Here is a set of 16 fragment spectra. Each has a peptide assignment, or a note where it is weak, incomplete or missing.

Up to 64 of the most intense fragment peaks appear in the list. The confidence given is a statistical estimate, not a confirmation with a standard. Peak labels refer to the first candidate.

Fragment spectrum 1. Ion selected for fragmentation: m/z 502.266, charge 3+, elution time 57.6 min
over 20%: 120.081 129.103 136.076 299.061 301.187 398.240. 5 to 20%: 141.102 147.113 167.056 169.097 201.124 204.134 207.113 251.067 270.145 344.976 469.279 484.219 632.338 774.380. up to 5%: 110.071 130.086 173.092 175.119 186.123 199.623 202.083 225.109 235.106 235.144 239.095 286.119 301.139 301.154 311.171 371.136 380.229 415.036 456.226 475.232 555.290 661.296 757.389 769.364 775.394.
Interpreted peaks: 147.11 y(1)+; 204.13 y(2)+; 301.19 y(3)+; 398.24 y(4)+; 199.62 y(4)++; 469.28 y(5)+; 235.14 y(5)++; 632.34 y(6)+; 475.23 b(4)+; 661.30 b(6)+; 774.38 b(7)+; 129.10 y(1)-H2O+; 130.09 y(1)-NH3+; 186.12 y(2)-H2O+; 380.23 y(4)-H2O+; 141.10 int. AP-CO; 169.10 int. AP; 207.11 int. YA-CO; 235.11 int. YA; 136.08 imm. Y
Assignment: SGKW[Oxidation]EGLVYAPPGK [70%]
Measured neutral mass: 1503.776 Da

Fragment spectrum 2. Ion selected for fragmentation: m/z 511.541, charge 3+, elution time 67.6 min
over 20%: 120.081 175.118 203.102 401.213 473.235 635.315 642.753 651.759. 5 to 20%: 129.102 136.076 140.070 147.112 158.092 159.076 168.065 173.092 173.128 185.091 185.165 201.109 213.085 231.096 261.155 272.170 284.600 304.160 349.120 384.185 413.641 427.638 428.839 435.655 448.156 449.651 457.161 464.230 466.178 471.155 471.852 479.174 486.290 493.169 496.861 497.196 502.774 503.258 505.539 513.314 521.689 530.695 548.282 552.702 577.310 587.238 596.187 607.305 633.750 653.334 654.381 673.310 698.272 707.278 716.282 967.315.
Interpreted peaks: 175.12 y(1)+; 304.16 y(2)+; 401.21 y(3)+; 201.11 y(3)++; 548.28 y(4)+; 635.32 y(5)+; 466.18 y(7)++; 530.70 y(8)++; 587.24 y(9)++; 651.76 y(10)++; 716.28 y(11)++; 231.10 b(2)+; 158.09 y(1)-NH3+; 384.19 y(3)-NH3+; 521.69 y(8)-H2O++; 642.75 y(10)-H2O++; 707.28 y(11)-H2O++; 213.09 b(2)-H2O+; 967.32 b(8)-H2O+; 203.10 a(2)+; 505.54 precursor-H2O+++; 120.08 imm. F
Assignment: TEELEEESFPER with a calcium ion in place of two protons (+37.947 Da); the site is not settled [90%]
Measured neutral mass: 1531.601 Da

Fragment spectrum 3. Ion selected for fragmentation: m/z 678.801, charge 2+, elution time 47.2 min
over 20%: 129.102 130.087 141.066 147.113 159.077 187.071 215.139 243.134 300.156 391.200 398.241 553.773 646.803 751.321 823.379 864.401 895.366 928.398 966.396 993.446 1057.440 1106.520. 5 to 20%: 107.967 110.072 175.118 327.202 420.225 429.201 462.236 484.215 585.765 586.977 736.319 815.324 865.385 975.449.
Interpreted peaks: 147.11 y(1)+; 391.20 y(3)+; 462.24 y(4)+; 815.32 y(7)+; 928.40 y(8)+; 1057.44 y(9)+; 585.77 y(10)++; 187.07 b(2)+; 300.16 b(3)+; 429.20 b(4)+; 895.37 b(8)+; 966.40 b(9)+; 129.10 y(1)-H2O+; 130.09 y(1)-NH3+; 327.20 y(3)-CH4SO+; 398.24 y(4)-CH4SO+; 751.32 y(7)-CH4SO+; 864.40 y(8)-CH4SO+; 993.45 y(9)-CH4SO+; 159.08 a(2)+; 646.80 precursor-CH4SO++; 215.14 int. EI-CO; 243.13 int. EI
Assignment: GEIEIESDAPM[Oxidation]K plus a sodium ion in place of a proton (+21.982 Da), site not determined [85%]
Measured neutral mass: 1355.587 Da

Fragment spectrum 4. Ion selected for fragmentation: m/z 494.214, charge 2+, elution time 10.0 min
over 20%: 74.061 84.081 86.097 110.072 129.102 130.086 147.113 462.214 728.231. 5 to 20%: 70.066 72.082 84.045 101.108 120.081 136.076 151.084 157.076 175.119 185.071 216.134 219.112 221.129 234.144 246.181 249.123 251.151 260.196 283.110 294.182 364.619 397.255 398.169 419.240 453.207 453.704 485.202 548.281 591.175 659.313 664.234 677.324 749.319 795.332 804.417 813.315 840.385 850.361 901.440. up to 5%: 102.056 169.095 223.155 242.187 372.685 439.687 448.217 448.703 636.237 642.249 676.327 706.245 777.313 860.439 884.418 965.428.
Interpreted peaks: 147.11 y(1)+; 260.20 y(2)+; 397.26 y(3)+; 677.32 y(5)+; 840.39 y(6)+; 591.18 b(4)+; 728.23 b(5)+; 364.62 b(5)++; 129.10 y(1)-H2O+; 130.09 y(1)-NH3+; 242.19 y(2)-H2O+; 659.31 y(5)-H2O+; 664.23 b(5)-CH4SO+; 777.31 b(6)-CH4SO+; 283.11 a(2)+; 462.21 precursor-CH4SO++; 84.05 imm. E-H2O; 84.08 imm. K-NH3; 86.10 imm. L/I; 101.11 imm. K; 102.06 imm. E; 110.07 imm. H; 136.08 imm. Y
Assignment: M[Oxidation]YEEHLK, carrying a sodium ion in place of a proton (+21.982 Da) at an undetermined site [90%]
Measured neutral mass: 986.413 Da

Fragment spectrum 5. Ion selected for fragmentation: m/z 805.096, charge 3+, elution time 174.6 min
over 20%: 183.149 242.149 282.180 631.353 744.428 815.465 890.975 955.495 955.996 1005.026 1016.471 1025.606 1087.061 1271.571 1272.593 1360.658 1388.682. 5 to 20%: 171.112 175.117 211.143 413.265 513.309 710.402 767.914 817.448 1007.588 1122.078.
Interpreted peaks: 175.12 y(1)+; 631.35 y(6)+; 744.43 y(7)+; 815.47 y(8)+; 1025.61 y(10)+; 513.31 y(10)++; 767.91 y(15)++; 817.45 y(16)++; 890.98 y(17)++; 955.50 y(18)++; 1005.03 y(19)++; 1122.08 y(21)++; 171.11 b(2)+; 242.15 b(3)+; 1016.47 b(9)+; 1388.68 b(13)+; 1007.59 y(10)-H2O+; 1271.57 b(12)-H2O+; 183.15 int. PL-CO; 211.14 int. PL; 282.18 int. PLA; 956.00 y(18)++ isotope
Assignment: GIAYVEFVDVSSVPLAIGLTGQR with a sodium ion in place of a proton (+21.982 Da); the site is not settled [90%]
Measured neutral mass: 2412.266 Da

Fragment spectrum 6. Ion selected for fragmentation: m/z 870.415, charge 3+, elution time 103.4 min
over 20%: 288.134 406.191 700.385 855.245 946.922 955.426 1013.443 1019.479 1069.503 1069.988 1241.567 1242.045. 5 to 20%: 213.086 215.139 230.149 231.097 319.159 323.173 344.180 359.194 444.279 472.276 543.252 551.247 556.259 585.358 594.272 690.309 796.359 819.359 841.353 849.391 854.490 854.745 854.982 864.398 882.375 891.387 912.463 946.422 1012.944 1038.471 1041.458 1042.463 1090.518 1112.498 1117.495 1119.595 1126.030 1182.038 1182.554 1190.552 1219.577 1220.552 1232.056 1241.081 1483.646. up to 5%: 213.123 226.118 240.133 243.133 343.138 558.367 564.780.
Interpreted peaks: 319.16 y(3)+; 406.19 y(4)+; 543.25 y(5)+; 690.31 y(6)+; 819.36 y(7)+; 1019.48 y(9)+; 1090.52 y(10)+; 1483.65 y(13)+; 849.39 y(15)++; 955.43 y(17)++; 1012.94 y(18)++; 1069.50 y(19)++; 1126.03 y(20)++; 1190.55 y(21)++; 1241.08 y(22)++; 230.15 b(2)+; 359.19 b(3)+; 472.28 b(4)+; 585.36 b(5)+; 700.39 b(6)+; 912.46 b(8)+; 1232.06 b(22)++; 946.42 y(17)-H2O++; 946.92 y(17)-NH3++; 1117.50 y(20)-NH3++; 1182.04 y(21)-NH3++; 213.12 b(2)-NH3+; 444.28 a(4)+; 864.40 precursor-H2O+++; 213.09 int. DP; 215.14 int. TL; 231.10 int. TE; 243.13 int. EI; 344.18 int. TEI; 1013.44 y(18)++ isotope
Assignment: KTEILDPDTLENQATVEFHSGDK, carrying a sodium ion in place of a proton (+21.982 Da) at an undetermined site [90%]
Measured neutral mass: 2608.223 Da

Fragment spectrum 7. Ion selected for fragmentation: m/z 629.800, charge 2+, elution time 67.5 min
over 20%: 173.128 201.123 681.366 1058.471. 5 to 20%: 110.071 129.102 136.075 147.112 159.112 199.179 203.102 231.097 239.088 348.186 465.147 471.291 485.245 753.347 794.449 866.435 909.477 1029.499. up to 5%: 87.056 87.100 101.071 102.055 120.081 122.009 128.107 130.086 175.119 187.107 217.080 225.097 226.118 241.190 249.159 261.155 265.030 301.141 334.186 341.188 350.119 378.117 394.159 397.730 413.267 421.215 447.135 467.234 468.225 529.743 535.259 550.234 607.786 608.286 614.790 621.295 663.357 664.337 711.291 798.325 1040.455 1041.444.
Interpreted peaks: 147.11 y(1)+; 261.16 y(2)+; 348.19 y(3)+; 485.25 y(4)+; 681.37 y(6)+; 341.19 y(6)++; 794.45 y(7)+; 397.73 y(7)++; 909.48 y(8)+; 1058.47 y(9)+; 529.74 y(9)++; 201.12 b(2)+; 350.12 b(3)+; 465.15 b(4)+; 129.10 y(1)-H2O+; 130.09 y(1)-NH3+; 467.23 y(4)-H2O+; 663.36 y(6)-H2O+; 664.34 y(6)-NH3+; 1040.46 y(9)-H2O+; 1041.44 y(9)-NH3+; 447.14 b(4)-H2O+; 173.13 a(2)+; 225.10 int. HS; 265.03 int. C[Methylthio]D; 334.19 int. PVH; 378.12 int. IC[Methylthio]D; 421.22 int. PVHS; 535.26 int. PVHSN; 87.06 imm. N; 110.07 imm. H
Assignment: SIC[Methylthio]DLPVHSNK [99%]
Chemical formula: C52H87N15O17S2 | Monoisotopic mass: 1257.5846 Da | Measured neutral mass: 1257.585 Da

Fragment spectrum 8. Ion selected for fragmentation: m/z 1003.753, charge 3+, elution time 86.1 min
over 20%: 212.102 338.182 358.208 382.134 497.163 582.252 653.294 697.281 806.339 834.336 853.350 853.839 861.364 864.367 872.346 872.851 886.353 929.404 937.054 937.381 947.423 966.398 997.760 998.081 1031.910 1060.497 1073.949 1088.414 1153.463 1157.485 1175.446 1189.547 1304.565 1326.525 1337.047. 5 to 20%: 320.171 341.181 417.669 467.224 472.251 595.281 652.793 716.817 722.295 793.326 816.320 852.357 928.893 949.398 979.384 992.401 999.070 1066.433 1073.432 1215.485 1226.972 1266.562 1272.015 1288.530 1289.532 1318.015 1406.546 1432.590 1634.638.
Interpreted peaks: 358.21 y(3)+; 472.25 y(4)+; 722.30 y(6)+; 793.33 y(7)+; 864.37 y(8)+; 979.38 y(9)+; 1066.43 y(10)+; 1153.46 y(11)+; 1266.56 y(12)+; 1634.64 y(16)+; 853.35 y(17)++; 1031.91 y(20)++; 1272.02 y(24)++; 338.18 b(3)+; 467.22 b(4)+; 582.25 b(5)+; 697.28 b(6)+; 834.34 b(7)+; 417.67 b(7)++; 947.42 b(8)+; 1060.50 b(9)+; 1189.55 b(10)+; 595.28 b(10)++; 1304.57 b(11)+; 652.79 b(11)++; 716.82 b(13)++; 872.35 b(16)++; 928.89 b(17)++; 1073.43 b(20)++; 1326.53 b(25)++; 341.18 y(3)-NH3+; 320.17 b(3)-H2O+; 816.32 b(7)-H2O+; 929.40 b(8)-H2O+; 1318.02 b(25)-NH3++; 806.34 a(7)+; 997.76 precursor-H2O+++; 998.08 precursor-NH3+++; 212.10 int. NP; 382.13 int. HED; 497.16 int. HEDD; 653.29 b(11)++ isotope; 872.85 b(16)++ isotope
Assignment: LSHEDDHILEDAGSSDISSDAAC[Methylthio]TNPNK, carrying a sodium ion in place of a proton (+21.982 Da) at an undetermined site [90%]
Measured neutral mass: 3008.237 Da

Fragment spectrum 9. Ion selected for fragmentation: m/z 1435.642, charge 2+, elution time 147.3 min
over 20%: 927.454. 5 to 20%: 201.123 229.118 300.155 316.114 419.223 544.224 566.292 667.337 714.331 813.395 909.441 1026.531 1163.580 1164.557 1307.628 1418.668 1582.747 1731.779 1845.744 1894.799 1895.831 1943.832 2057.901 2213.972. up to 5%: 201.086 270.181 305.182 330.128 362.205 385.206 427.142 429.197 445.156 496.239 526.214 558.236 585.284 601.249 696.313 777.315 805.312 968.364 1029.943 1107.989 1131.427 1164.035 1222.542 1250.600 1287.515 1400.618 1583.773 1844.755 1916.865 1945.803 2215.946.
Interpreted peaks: 305.18 y(3)+; 362.21 y(4)+; 419.22 y(5)+; 566.29 y(6)+; 667.34 y(7)+; 927.45 y(9)+; 1164.04 y(21)++; 229.12 b(2)+; 300.16 b(3)+; 429.20 b(4)+; 544.22 b(5)+; 1943.83 b(17)+; 909.44 y(9)-H2O+; 526.21 b(5)-H2O+; 201.12 a(2)+; 201.09 int. EA; 316.11 int. AED; 330.13 int. EAE; 445.16 int. EAED
Assignment: VEAEDVGVYYC[Methylthio]AN[Deamidated]LQELPYTFGGGTK [65%] or VEAEDVGVYYC[Methylthio]ANLQ[Deamidated]ELPYTFGGGTK [25%]
Measured neutral mass: 2869.269 Da

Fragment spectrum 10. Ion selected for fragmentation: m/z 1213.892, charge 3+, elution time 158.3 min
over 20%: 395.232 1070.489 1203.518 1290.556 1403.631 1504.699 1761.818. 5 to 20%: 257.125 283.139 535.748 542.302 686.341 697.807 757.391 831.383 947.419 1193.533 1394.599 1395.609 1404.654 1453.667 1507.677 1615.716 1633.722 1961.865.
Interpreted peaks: 395.23 y(3)+; 542.30 y(4)+; 757.39 y(6)+; 1203.52 y(9)+; 1290.56 y(10)+; 1403.63 y(11)+; 1504.70 y(12)+; 1633.72 y(13)+; 1761.82 y(14)+; 686.34 b(6)+; 1394.60 b(12)+; 697.81 b(12)++; 1507.68 b(13)+; 1070.49 y(8)-H2O+; 535.75 y(8)-H2O++; 1615.72 y(13)-H2O+; 831.38 b(7)-H2O+; 257.13 int. QQ; 1395.61 b(12)+ isotope
Assignment: EALKDEYDDLSDLTAAQQETLSDW[Oxidation]ESQFTFK [35%]
Measured neutral mass: 3638.654 Da

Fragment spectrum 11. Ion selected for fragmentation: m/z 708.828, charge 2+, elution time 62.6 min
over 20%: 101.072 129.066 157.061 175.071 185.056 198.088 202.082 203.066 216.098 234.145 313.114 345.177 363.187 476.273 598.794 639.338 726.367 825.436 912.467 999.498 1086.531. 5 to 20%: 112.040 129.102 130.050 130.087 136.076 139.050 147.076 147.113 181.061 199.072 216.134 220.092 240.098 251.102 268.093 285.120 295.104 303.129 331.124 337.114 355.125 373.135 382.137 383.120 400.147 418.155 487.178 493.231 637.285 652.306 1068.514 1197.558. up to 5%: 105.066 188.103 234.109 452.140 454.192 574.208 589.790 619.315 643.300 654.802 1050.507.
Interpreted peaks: 147.11 y(1)+; 234.15 y(2)+; 363.19 y(3)+; 476.27 y(4)+; 639.34 y(5)+; 726.37 y(6)+; 825.44 y(7)+; 912.47 y(8)+; 999.50 y(9)+; 1086.53 y(10)+; 203.07 b(2)+; 331.12 b(3)+; 418.16 b(4)+; 129.10 y(1)-H2O+; 130.09 y(1)-NH3+; 216.13 y(2)-H2O+; 345.18 y(3)-H2O+; 1068.51 y(10)-H2O+; 1197.56 y(11)-NH3+; 598.79 y(11)-H2O++; 185.06 b(2)-H2O+; 313.11 b(3)-H2O+; 400.15 b(4)-H2O+; 487.18 b(5)-H2O+; 574.21 b(6)-H2O+; 175.07 a(2)+; 303.13 a(3)+; 188.10 int. SQ-CO; 198.09 int. SQ-H2O; 216.10 int. SQ; 251.10 int. SY; 493.23 int. SYLE; 101.07 imm. Q; 136.08 imm. Y
Assignment: N[Deamidated]SQSSSVSYLESK [98%]
Chemical formula: C58H93N15O26 | Monoisotopic mass: 1415.6416 Da | Measured neutral mass: 1415.641 Da

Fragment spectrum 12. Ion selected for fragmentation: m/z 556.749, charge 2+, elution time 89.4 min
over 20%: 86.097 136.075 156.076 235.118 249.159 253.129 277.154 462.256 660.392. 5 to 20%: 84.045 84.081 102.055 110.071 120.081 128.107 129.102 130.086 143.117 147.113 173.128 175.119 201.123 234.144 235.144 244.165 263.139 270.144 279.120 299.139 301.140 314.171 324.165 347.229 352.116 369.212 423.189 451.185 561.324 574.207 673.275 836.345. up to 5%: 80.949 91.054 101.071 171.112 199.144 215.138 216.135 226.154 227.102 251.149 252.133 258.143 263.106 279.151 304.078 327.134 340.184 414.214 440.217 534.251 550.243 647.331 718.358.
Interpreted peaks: 156.08 y(1)+; 253.13 y(2)+; 324.17 y(3)+; 574.21 y(5)+; 673.28 y(6)+; 836.35 y(7)+; 277.15 b(2)+; 440.22 b(3)+; 235.12 y(2)-H2O+; 249.16 a(2)+; 235.14 int. YV-CO; 252.13 int. TAP-H2O; 263.14 int. YV; 270.14 int. TAP; 299.14 int. YY-CO; 327.13 int. YY; 86.10 imm. L/I; 110.07 imm. H; 136.08 imm. Y
Assignment: LYYVC[Methylthio]TAPH [99%]
Chemical formula: C51H73N11O13S2 | Monoisotopic mass: 1111.4831 Da | Measured neutral mass: 1111.483 Da

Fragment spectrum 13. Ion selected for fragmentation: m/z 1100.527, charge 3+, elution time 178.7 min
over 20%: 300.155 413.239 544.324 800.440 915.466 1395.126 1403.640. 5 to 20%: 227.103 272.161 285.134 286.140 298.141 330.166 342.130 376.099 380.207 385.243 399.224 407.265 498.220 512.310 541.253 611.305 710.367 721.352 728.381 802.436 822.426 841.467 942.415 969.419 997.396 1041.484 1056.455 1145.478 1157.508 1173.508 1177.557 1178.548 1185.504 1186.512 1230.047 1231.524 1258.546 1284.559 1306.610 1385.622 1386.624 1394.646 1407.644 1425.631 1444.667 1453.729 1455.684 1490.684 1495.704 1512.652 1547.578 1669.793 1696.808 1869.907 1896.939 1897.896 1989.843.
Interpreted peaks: 407.27 y(3)+; 544.32 y(4)+; 800.44 y(7)+; 915.47 y(8)+; 1177.56 y(10)+; 1306.61 y(11)+; 1403.64 y(12)+; 1490.68 y(13)+; 1173.51 y(21)++; 1230.05 y(22)++; 1394.65 y(25)++; 300.16 b(3)+; 413.24 b(4)+; 512.31 b(5)+; 728.38 b(7)+; 841.47 b(8)+; 1453.73 b(14)+; 1696.81 b(16)+; 1896.94 b(18)+; 1385.62 y(12)-H2O+; 1386.62 y(12)-NH3+; 710.37 b(7)-H2O+; 272.16 a(3)+; 385.24 a(4)+; 227.10 int. PE; 285.13 int. HF; 286.14 int. LDG; 330.17 int. SEL; 376.10 int. PEC[Methylthio]
Assignment: ADIIVSELLGSFADNELSPEC[Methylthio]LDGAQHFLK with a sodium ion in place of a proton (+21.982 Da); the site is not settled [90%]
Measured neutral mass: 3298.559 Da

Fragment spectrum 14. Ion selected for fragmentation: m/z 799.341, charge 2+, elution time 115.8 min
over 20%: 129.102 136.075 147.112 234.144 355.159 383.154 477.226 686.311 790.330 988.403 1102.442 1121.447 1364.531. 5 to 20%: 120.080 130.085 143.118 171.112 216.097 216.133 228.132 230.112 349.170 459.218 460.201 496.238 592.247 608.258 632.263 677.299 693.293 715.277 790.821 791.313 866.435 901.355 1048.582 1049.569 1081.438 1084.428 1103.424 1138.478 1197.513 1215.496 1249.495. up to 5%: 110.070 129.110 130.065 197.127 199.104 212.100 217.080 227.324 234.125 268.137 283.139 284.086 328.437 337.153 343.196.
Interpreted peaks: 147.11 y(1)+; 234.14 y(2)+; 901.36 y(7)+; 1197.51 y(11)+; 217.08 b(2)+; 1364.53 b(13)+; 129.10 y(1)-H2O+; 130.09 y(1)-NH3+; 216.13 y(2)-H2O+; 383.15 b(4)-H2O+; 1138.48 b(12)-H3PO4+; 677.30 b(14)-H3PO4++; 790.33 precursor-H2O++; 790.82 precursor-NH3++; 212.10 int. SAA-H2O; 230.11 int. SAA; 355.16 int. AGPE
Assignment: ESPSAAGPEDKS[Phospho]QSK [30%]
Measured neutral mass: 1596.667 Da

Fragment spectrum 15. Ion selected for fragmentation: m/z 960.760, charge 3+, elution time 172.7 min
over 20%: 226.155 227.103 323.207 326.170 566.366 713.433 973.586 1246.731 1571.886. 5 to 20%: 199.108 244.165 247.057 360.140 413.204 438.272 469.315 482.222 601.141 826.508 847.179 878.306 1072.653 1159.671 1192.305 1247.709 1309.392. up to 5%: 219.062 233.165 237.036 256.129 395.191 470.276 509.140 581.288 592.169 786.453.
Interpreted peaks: 244.17 y(2)+; 469.32 y(4)+; 566.37 y(5)+; 713.43 y(6)+; 826.51 y(7)+; 973.59 y(8)+; 1072.65 y(9)+; 1159.67 y(10)+; 1246.73 y(11)+; 1571.89 y(14)+; 786.45 y(14)++; 601.14 b(5)+; 847.18 b(7)+; 1309.39 b(11)+; 226.16 y(2)-H2O+; 1192.31 b(10)-H2O+; 199.11 int. PE-CO; 219.06 int. PC[Methylthio]-CO; 227.10 int. PE; 247.06 int. PC[Methylthio]; 323.21 int. PPK; 326.17 int. VPE; 360.14 int. PC[Methylthio]I; 413.20 int. PEVS; 470.28 int. FPPK; 509.14 int. PC[Methylthio]IC[Methylthio]
Assignment: DC[Trioxidation]GC[Methylthio]KPC[Methylthio]IC[Methylthio]TVPEVSSVFIFPPKPK [85%]
Chemical formula: C124H198N28O36S7 | Monoisotopic mass: 2879.2569 Da | Measured neutral mass: 2879.258 Da

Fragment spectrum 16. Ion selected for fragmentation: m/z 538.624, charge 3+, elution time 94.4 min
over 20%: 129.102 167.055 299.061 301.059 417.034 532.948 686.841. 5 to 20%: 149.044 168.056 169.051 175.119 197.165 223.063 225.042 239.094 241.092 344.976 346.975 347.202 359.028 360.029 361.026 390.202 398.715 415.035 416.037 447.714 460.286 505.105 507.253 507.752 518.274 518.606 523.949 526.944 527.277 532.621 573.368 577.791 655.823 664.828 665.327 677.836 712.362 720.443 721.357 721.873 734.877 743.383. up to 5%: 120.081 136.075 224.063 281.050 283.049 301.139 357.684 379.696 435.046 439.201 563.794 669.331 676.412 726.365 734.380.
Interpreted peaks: 175.12 y(1)+; 347.20 y(3)+; 460.29 y(4)+; 573.37 y(5)+; 720.44 y(6)+; 686.84 y(11)++; 743.38 y(12)++; 447.71 b(7)++; 577.79 b(9)++; 677.84 y(11)-H2O++; 734.38 y(12)-H2O++; 439.20 b(7)-NH3++; 532.62 precursor-H2O+++; 532.95 precursor-NH3+++; 120.08 imm. F; 734.88 y(12)-H2O++ isotope
Assignment: KIEEIKDFLLTAR with a calcium ion in place of two protons (+37.947 Da); the site is not settled [90%]
Measured neutral mass: 1612.850 Da

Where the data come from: The sample was sourced from Homo sapiens. The study identifies PHF3 as a reader of the phosphorylated RNA polymerase II C-terminal domain and a regulator of transcription and mRNA stability. This dataset maps the PHF3 interactome: FLAG-tagged PHF3 was transiently expressed in HEK293T cells and immunoprecipitated with anti-FLAG beads, with empty-vector immunoprecipitations as controls, across several independent experiments. Sample conditions: strain: HEK293T; material: cells (anti-FLAG immunoprecipitate); time: 48 h after transfection; extract: glycine eluate, trypsin digest. Enzymatic digestion was performed using trypsin. How were the spectra acquired? On Q Exactive, using HCD.